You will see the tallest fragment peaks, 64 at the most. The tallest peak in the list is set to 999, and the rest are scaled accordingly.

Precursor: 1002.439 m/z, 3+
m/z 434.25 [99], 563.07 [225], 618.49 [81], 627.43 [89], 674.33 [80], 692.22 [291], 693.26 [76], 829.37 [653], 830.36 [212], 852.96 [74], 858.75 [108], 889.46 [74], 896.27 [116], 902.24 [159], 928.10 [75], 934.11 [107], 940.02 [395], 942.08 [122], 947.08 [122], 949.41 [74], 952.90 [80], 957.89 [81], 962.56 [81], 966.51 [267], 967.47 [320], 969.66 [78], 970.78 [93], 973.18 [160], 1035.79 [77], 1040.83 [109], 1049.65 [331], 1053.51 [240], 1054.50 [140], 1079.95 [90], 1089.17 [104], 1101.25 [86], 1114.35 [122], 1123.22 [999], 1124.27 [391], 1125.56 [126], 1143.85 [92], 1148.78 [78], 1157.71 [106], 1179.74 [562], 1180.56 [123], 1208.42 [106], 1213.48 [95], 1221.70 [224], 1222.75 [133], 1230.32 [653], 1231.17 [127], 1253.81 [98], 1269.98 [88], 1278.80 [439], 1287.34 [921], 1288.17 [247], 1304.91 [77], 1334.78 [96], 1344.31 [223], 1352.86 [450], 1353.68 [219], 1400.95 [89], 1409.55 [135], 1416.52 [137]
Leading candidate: STLMNTLFNTTFETEEASHHEEC[Carbamidomethyl]VR, carrying a sodium ion in place of a proton (+21.982 Da) at an undetermined site (confidence 0.90)
Protein's organism: Rattus norvegicus
Explained peaks: 434.25: y3 | 563.07: y4 | 627.43: y10²⁺ | 674.33: y5-H2O | 692.22: y5 | 693.26: y5 iso1 | 829.37: y6 | 830.36: y6 iso1 | 902.24: y22³⁺ | 940.02: y23³⁺ | 942.08: y15²⁺ | 949.41: y7-NH3 | 966.51: y7 | 1049.65: y17²⁺ | 1053.51: y8 | 1054.50: y8 iso1 | 1079.95: b19-H2O²⁺ | 1089.17: b19²⁺ | 1123.22: y18²⁺ | 1157.71: b20²⁺ | 1179.74: y19²⁺ | 1230.32: y20²⁺ | 1287.34: y21²⁺ | 1352.86: y22²⁺ | 1409.55: y23²⁺ | 1416.52: b24²⁺

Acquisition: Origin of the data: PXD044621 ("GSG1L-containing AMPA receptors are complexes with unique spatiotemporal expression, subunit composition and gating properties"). Species: Rattus norvegicus. Sample details: material: brain membranes; extract: affinity purified protein complexes, in-gel tryptic digest. Proteins were cut into peptides with trypsin. The instrument was LTQ Orbitrap Elite. Fragments were measured at unit resolution, so match them within 0.5 m/z.